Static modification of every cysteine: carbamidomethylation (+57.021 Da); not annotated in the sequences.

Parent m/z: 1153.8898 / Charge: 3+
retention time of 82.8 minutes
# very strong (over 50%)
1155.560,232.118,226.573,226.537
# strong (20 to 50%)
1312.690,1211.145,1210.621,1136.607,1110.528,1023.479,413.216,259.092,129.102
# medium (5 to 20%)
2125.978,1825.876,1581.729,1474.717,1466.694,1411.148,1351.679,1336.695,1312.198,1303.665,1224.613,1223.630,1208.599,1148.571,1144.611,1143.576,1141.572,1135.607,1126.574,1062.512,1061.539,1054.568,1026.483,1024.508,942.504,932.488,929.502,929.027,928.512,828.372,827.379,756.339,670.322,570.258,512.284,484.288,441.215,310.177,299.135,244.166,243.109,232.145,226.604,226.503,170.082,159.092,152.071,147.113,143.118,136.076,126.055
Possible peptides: {"VAQNVKYEEFKPSNPFDDQLSPVAWEMYK": "toss-up, 50%", "VAQNVKYEEFKPSNPFDDQISPVAWEMYK": "toss-up, 50%"}
Mass alone cannot separate the I and L versions.
Precursor neutral mass: 3458.648 Da
Interpreted peaks (first sequence): 129.102 y(1)-H2O, 136.076 imm(Y), 143.118 a(2), 147.113 y(1), 159.092 imm(W), 299.135 int. PSN, 310.177 y(2), 413.216 b(4), 441.215 y(3), 484.288 a(5), 512.284 b(5), 570.258 y(4), 756.339 y(5), 827.379 y(6), 932.488 b(8), 1061.539 b(9), 1110.528 y(9), 1208.599 b(10), 1223.630 y(10), 1336.695 b(11), 1351.679 y(11), 1466.694 y(12), 1474.717 y(24)^2+, 1581.729 y(13), 1825.876 y(15)

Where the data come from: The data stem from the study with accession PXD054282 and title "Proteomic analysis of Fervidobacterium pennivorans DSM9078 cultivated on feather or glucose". The sample was prepared from Fervidobacterium pennivorans DSM 9078. The sample: strain: DSM 9078; genome: CP003260. The peptides come from proteins digested with trypsin. The mass spectrometer used for acquisition was Orbitrap Exploris 480.